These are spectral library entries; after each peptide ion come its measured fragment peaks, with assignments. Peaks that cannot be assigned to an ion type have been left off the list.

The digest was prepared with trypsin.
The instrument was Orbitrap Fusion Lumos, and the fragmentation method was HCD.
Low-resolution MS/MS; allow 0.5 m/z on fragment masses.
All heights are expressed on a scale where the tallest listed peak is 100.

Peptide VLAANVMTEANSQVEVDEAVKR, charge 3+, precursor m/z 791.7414
185.14[51] (a(2))
213.15[46] (b(2))
284.06[48] (b(3))
602.38[30] (y(5))
717.39[43] (y(6))
816.44[43] (y(7))
817.47[25] (y(7) isotope)
838.00[23] (y(15)++)
903.70[87] (y(16)++)
945.48[100] (y(8))
946.50[27] (y(8) isotope)
952.94[21] (y(17)++)
1010.42[37] (y(18)++)
1044.63[40] (y(9))
1045.69[46] (y(19)++)
1081.48[20] (y(20)++)
1172.50[22] (y(10))
1259.73[52] (y(11))
1260.53[22] (y(11) isotope)
Conf.: 0.99

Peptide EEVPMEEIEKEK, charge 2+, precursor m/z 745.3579
231.08[11] (a(2))
241.11[16] (b(2)-H2O)
259.04[62] (b(2))
276.14[4] (y(2))
340.09[6] (b(3)-H2O)
358.15[15] (b(3))
387.26[4] (y(3)-NH3)
455.25[4] (b(4))
533.38[8] (y(4))
567.05[73] (y(9)++)
646.34[5] (y(5))
758.49[6] (y(6)-NH3)
775.45[15] (y(6))
776.56[4] (y(6) isotope)
904.51[19] (y(7))
1035.52[9] (y(8))
1114.51[13] (y(9)-H2O)
1132.59[100] (y(9))
1133.70[44] (y(9) isotope)
Conf.: 0.99

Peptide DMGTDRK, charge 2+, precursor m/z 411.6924
219.09[45] (a(2))
247.13[7] (b(2))
286.14[3] (b(3)-H2O)
288.81[5] (y(5)++)
303.29[10] (y(2))
304.17[4] (b(3))
354.31[16] (y(6)++)
402.83[8] (p-H2O++)
418.24[6] (y(3))
519.36[11] (y(4))
558.34[11] (y(5)-H2O)
576.34[100] (y(5))
577.38[26] (y(5) isotope)
Conf.: 0.99

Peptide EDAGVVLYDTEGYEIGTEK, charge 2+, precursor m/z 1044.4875
316.03[23] (b(3))
355.08[35] (b(4)-H2O)
373.19[23] (b(4))
434.33[50] (y(4))
444.17[24] (a(5))
454.29[54] (b(5)-H2O)
472.20[65] (b(5))
543.33[49] (a(6))
547.27[51] (y(5))
571.21[33] (b(6))
676.34[45] (y(6))
847.40[38] (b(8))
896.50[39] (y(8))
1007.55[23] (y(9)-H2O)
1126.59[29] (y(10))
1241.67[35] (y(11))
1242.69[29] (y(11) isotope)
1404.70[100] (y(12))
1405.63[46] (y(12) isotope)
1499.74[22] (y(13)-H2O)
1517.75[91] (y(13))
1518.95[26] (y(13) isotope)
1616.82[61] (y(14))
1617.90[33] (y(14) isotope)
Conf.: 0.99

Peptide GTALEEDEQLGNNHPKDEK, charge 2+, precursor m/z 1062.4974
212.11[39] (b(3)-H2O)
230.08[12] (b(3))
258.18[9] (y(2)-H2O)
276.17[12] (y(2))
315.27[13] (a(4))
343.25[14] (b(4))
391.24[20] (y(3))
454.29[11] (b(5)-H2O)
472.29[10] (b(5))
519.35[9] (y(4))
598.40[11] (y(5)-H2O)
616.37[100] (y(5))
617.34[31] (y(5) isotope)
753.46[18] (y(6))
754.49[9] (y(6) isotope)
845.48[11] (b(8))
867.51[12] (y(7))
891.70[15] (y(15)++)
948.23[25] (y(16)++)
981.52[15] (y(8))
982.47[9] (y(8) isotope)
983.72[16] (y(17)++)
1021.57[10] (y(9)-NH3)
1038.56[58] (y(9))
1039.57[30] (y(9) isotope)
1133.61[9] (y(10)-H2O)
1151.70[34] (y(10))
1152.67[19] (y(10) isotope)
1262.72[19] (y(11)-NH3)
1263.70[9] (y(11)-NH3 isotope)
1279.67[16] (y(11))
1280.68[10] (y(11) isotope)
1391.77[10] (y(12)-NH3)
1408.77[22] (y(12))
1409.79[16] (y(12) isotope)
1506.78[11] (y(13)-NH3)
1507.70[10] (y(13)-NH3 isotope)
1508.71[24] (b(14))
1509.71[22] (b(14) isotope)
1523.72[25] (y(13))
1524.78[22] (y(13) isotope)
1635.81[11] (y(14)-NH3)
1652.85[18] (y(14))
1653.84[21] (y(14) isotope)
1781.87[24] (y(15))
1782.90[18] (y(15) isotope)
Conf.: 0.99

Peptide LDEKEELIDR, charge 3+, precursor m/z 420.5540
175.16[34] (y(1))
201.20[10] (a(2))
229.20[8] (b(2))
273.21[6] (y(2)-NH3)
290.25[23] (y(2))
403.34[47] (y(3))
404.32[11] (y(3) isotope)
452.02[47] (y(7)++)
498.44[10] (y(4)-H2O)
516.44[56] (y(4) or y(8)++)
565.03[16] (y(9)-H2O++)
574.06[58] (y(9)++)
597.35[4] (b(5)-H2O)
615.35[5] (b(5))
627.46[8] (y(5)-H2O)
645.46[51] (y(5))
646.42[19] (y(5) isotope)
744.42[12] (b(6))
745.38[5] (b(6) isotope)
756.45[13] (y(6)-H2O)
774.46[100] (y(6))
775.42[44] (y(6) isotope)
857.52[4] (b(7))
902.54[20] (y(7))
903.54[10] (y(7) isotope)
Conf.: 0.99